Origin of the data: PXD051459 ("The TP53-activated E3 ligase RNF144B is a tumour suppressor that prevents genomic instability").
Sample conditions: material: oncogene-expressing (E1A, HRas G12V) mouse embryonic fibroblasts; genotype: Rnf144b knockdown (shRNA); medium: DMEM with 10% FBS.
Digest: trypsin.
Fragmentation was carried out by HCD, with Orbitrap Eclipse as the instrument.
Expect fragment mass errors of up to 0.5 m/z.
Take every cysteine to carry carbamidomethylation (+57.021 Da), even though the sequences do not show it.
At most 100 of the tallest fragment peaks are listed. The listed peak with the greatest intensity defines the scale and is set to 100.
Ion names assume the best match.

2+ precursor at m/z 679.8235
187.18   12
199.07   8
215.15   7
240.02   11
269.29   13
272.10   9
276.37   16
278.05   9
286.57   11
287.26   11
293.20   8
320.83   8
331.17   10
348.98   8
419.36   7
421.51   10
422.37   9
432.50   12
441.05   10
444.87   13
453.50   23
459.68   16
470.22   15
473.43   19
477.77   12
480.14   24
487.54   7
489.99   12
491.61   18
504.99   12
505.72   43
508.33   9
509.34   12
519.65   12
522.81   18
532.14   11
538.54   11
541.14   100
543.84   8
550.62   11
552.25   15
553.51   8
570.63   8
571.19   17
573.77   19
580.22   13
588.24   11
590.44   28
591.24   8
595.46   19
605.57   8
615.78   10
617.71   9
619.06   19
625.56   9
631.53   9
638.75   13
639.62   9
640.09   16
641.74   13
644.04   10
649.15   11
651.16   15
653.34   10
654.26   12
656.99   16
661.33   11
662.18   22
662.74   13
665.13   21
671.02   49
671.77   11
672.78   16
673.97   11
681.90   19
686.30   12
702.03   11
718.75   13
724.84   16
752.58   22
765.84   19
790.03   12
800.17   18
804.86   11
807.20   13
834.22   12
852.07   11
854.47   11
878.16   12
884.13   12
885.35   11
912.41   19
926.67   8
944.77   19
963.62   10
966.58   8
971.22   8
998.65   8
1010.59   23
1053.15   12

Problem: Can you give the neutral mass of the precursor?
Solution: 1357.632 Da, calculated as (m/z − 1.00728) × 2.

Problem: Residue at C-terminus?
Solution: K (lysine).

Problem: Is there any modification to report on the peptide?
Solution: Nope.

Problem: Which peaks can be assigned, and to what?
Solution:
  269.29 b2-NH3
  505.72 b8++
  552.25 b4
  671.02 parent-H2O++
  752.58 b6
  944.77 y8
  1010.59 b8

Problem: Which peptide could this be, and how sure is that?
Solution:
1. REEHLSEEAMK, high

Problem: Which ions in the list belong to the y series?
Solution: y8.

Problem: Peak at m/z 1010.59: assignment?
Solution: Ion b8 is the peak at m/z 1010.59: the first 8 residues (REEHLSEE), charge 1+.

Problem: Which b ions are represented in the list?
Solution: b4, b6 and b8.

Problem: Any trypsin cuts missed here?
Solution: The sequence shows 1: after R1.